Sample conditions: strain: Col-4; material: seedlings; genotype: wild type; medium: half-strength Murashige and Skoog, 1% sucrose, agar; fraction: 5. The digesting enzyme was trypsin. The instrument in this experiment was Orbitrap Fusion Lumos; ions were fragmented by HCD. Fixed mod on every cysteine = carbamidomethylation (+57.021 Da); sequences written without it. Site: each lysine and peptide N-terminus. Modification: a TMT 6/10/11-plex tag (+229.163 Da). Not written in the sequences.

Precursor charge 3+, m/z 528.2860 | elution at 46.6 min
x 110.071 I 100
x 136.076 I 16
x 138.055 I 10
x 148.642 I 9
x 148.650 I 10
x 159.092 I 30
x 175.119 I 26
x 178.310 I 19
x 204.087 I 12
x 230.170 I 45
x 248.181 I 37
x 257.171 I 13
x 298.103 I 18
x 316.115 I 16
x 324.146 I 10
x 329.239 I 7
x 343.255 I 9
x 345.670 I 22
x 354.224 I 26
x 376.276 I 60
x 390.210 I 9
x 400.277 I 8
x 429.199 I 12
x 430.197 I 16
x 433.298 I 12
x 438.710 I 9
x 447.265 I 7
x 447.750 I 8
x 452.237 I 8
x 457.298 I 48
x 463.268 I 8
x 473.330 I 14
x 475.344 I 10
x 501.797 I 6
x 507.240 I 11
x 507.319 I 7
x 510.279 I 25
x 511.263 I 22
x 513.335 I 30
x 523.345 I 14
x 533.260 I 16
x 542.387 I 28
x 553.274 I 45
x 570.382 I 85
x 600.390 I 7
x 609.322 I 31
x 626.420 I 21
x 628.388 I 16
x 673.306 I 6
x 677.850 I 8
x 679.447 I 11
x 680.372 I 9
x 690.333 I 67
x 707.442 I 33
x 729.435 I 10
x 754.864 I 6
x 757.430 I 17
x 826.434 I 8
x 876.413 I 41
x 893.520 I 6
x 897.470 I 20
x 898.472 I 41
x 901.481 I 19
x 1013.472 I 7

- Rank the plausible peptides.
  VAGIHWHYNTR
How sure: confident

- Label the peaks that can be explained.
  {"110.071": "immonium H", "570.382": "b4", "690.333": "y5", "457.298": "b3", "230.170": "intact tag", "553.274": "y4", "876.413": "y6", "707.442": "b5", "159.092": "immonium W", "542.387": "a4", "354.224": "b5 2+", "175.119": "y1", "345.670": "y5 2+", "136.076": "immonium Y", "430.197": "y6-NH3 2+", "507.240": "y7 2+", "679.447": "a5", "324.146": "internal HW", "390.210": "y3", "438.710": "y6 2+", "400.277": "b2", "1013.472": "y7", "329.239": "b1", "447.265": "b6 2+", "673.306": "y5-NH3", "893.520": "b6"}

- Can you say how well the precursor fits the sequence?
  The computed m/z is 528.2862; the error is therefore -0.4 ppm.

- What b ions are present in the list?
  b1, b2, b3, b4, b5 and b6.